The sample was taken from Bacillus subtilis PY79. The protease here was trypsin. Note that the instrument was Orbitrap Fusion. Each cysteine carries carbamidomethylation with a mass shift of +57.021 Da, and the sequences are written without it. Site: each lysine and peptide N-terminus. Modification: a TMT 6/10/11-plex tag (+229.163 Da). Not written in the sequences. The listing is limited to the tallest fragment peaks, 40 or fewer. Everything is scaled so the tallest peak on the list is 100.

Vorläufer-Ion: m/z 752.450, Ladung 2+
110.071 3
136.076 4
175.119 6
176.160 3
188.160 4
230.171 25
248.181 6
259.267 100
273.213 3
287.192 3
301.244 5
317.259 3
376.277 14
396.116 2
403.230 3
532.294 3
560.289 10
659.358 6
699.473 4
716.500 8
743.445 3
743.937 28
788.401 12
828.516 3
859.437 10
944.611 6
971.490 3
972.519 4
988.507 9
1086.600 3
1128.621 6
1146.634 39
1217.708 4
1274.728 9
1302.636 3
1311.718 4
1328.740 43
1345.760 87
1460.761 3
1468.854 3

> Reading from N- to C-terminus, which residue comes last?
Lysine, written K.

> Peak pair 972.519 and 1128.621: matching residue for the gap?
The distance between the peaks is 156.102, which fits the residue mass of arginine (R), 156.101.

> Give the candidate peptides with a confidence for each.
GGSEVEALRK (99%)

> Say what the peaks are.
ion	m/z
whole tag	230.171
b1+	287.192
y1+	376.277
a4+	532.294
b4+	560.289
b5+	659.358
y4-NH3+	699.473
y4+	716.500
p-H2O++	743.445
p-NH3++	743.937
b6+	788.401
y5-NH3+	828.516
b7+	859.437
y6+	944.611
b8+	972.519
b9+	1128.621
y9+	1217.708

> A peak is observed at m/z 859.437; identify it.
Assignment for m/z 859.437: b7+, i.e. the first 7 residues (GGSEVEA), charge 1+.

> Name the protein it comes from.
Small ribosomal subunit protein uS3 (rpsC, P21465), residues 79 to 88.